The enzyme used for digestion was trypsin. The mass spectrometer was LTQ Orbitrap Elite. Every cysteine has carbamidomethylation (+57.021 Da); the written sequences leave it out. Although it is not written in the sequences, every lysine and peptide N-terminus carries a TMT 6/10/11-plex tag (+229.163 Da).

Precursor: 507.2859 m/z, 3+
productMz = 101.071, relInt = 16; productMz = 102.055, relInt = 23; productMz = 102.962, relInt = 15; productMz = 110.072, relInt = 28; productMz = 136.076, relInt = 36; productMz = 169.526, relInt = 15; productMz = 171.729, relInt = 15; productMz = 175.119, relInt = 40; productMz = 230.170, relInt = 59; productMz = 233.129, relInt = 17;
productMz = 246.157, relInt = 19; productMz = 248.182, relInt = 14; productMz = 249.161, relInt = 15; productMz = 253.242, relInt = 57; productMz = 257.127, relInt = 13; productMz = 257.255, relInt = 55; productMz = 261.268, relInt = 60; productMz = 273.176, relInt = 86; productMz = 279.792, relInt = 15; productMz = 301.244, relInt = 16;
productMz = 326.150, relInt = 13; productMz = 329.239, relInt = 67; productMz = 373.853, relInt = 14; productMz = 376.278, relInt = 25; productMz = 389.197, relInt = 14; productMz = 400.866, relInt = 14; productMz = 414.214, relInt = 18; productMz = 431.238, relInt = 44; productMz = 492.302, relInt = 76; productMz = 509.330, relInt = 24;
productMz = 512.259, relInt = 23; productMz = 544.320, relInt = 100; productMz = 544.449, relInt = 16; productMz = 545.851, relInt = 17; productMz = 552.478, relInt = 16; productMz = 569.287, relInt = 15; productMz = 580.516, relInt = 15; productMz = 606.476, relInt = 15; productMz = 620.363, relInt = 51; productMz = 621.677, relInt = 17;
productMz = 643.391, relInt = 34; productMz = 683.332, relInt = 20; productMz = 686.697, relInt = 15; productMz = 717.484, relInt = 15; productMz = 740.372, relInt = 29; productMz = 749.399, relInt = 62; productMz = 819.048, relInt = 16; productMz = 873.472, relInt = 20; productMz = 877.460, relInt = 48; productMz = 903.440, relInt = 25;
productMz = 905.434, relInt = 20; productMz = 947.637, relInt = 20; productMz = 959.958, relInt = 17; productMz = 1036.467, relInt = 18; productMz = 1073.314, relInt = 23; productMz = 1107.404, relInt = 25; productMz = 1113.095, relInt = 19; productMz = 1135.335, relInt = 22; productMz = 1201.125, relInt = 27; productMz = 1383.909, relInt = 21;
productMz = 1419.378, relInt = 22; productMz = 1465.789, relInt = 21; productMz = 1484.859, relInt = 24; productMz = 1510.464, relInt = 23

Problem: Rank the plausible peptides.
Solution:
#1 VYQEQVIANAR, 99%

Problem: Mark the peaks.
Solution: 544.320 -> y(5); 492.302 -> b(2); 329.239 -> b(1); 749.399 -> b(4); 230.170 -> whole tag; 620.363 -> b(3); 877.460 -> b(5); 431.238 -> y(4); 175.119 -> y(1); 136.076 -> Y immonium; 643.391 -> y(6); 102.055 -> E immonium; 246.157 -> y(2); 414.214 -> y(4)-NH3; 301.244 -> a(1); 101.071 -> Q immonium; 257.127 -> int(ANA)

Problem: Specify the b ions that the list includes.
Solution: b1, b2, b3, b4 and b5.

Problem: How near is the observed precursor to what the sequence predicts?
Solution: Calculation gives m/z 507.2859, hence an error of +0.1 ppm.

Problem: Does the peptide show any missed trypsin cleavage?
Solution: Missed cleavages: none.